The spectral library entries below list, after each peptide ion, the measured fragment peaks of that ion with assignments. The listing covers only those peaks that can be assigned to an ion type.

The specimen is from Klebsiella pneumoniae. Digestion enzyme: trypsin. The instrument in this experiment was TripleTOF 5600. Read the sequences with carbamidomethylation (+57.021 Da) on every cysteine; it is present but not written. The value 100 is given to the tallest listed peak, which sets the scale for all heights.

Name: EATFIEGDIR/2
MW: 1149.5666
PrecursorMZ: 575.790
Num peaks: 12
86.0984 17 Imm-L/I
120.0823 28 Imm-F
158.0932 15 y_1-NH3
175.1202 37 y_1
183.0732 14 b_2-H2O
284.1284 20 b_3-H2O
288.2004 100 y_2
460.2527 15 y_4
571.2817 9 y_5-H2O
702.3657 18 y_6
849.4625 9 y_7
950.4954 6 y_8
Chance of being right: 99%